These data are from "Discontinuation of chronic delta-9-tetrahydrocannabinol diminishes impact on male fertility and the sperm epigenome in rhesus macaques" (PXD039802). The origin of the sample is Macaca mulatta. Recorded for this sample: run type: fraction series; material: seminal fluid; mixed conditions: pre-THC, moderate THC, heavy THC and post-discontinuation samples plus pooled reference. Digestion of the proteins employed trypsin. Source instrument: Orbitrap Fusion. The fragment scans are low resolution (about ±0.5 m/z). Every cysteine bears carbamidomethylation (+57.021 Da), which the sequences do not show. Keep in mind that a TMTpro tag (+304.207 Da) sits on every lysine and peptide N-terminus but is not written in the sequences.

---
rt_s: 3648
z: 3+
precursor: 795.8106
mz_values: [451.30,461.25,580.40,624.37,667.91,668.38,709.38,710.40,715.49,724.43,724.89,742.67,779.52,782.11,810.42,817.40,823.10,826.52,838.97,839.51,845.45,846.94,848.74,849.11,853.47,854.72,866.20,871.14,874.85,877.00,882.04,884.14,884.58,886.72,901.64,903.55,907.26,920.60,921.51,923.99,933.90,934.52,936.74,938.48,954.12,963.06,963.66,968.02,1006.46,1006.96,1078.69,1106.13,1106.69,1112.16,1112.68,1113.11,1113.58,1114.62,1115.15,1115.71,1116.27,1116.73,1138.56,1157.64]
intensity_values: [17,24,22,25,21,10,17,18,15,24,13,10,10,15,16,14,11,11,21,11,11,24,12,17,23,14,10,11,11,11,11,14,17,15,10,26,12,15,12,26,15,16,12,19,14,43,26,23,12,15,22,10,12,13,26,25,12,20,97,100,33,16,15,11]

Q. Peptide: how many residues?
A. Number of residues: 14.

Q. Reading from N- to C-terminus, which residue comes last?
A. That is lysine (K).

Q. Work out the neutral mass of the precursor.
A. 2384.410 Da; that is (m/z − 1.00728) times 3.

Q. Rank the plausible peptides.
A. GVPKGSISIQTEEK (confident)

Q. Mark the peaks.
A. {"963.06": "y12++", "903.55": "b12++", "624.37": "b7++", "724.43": "b9++", "461.25": "b2", "968.02": "b13++", "580.40": "y2", "667.91": "b8++", "838.97": "b11++", "938.48": "y5", "709.38": "y3", "451.30": "y1", "810.42": "y4", "1138.56": "y7"}

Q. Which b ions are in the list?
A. b2, b7, b8, b9, b11, b12 and b13.

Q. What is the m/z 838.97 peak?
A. m/z 838.97 is b11++: the first 11 residues (GVPKGSISIQT), charge 2+.

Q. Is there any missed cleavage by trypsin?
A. Yes; the enzyme missed 1, after K4.

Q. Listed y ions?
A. y1, y2, y3, y4, y5, y7 and y12.